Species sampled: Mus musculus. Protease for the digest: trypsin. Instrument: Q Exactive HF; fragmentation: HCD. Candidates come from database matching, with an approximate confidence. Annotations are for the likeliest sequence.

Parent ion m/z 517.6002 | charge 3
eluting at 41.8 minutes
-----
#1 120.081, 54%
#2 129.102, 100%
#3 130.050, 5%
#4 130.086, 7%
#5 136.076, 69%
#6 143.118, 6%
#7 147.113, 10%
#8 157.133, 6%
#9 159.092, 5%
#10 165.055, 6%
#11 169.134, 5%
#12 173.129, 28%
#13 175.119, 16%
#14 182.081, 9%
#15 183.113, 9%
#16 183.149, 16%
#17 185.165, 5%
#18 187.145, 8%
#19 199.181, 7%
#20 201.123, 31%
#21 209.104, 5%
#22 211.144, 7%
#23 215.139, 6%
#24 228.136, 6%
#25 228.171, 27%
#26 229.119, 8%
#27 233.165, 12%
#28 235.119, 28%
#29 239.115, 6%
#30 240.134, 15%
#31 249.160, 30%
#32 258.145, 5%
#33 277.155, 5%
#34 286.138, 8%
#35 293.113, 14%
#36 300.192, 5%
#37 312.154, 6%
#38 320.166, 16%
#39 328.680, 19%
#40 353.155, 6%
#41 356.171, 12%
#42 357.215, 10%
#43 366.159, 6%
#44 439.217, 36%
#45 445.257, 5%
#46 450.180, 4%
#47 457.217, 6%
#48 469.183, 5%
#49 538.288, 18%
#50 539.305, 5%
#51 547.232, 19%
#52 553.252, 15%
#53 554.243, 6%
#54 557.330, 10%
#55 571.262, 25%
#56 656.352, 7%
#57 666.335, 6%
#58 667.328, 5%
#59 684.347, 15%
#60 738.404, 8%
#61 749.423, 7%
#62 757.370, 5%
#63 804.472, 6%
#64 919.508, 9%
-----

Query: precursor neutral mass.
1549.779 Da. Working: subtract the proton mass 1.00728 from the m/z, then multiply by 3.

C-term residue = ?
That is tyrosine (Y).

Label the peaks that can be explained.
y1 (182.081), y3 (439.217), y4 (538.288), y6 (738.404), b3 (356.171), b4 (457.217), b5 (571.262), b5++ (286.138), b6 (684.347), y2-H2O (293.113), b5-H2O (553.252), b6-H2O (666.335), a6 (656.352), internal SLV (300.192), internal HTN (353.155), internal VKE (357.215), imm. F (120.081), imm. Y (136.076)

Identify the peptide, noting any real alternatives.
- FAHTNIESLVKEY (0.99)

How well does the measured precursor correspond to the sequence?
A theoretical m/z of 517.5998 puts the error at +0.7 ppm.

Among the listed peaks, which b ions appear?
b3, b4, b5 and b6.

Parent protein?
Protein disulfide-isomerase A3 (Pdia3, P27773), residues 184 to 196.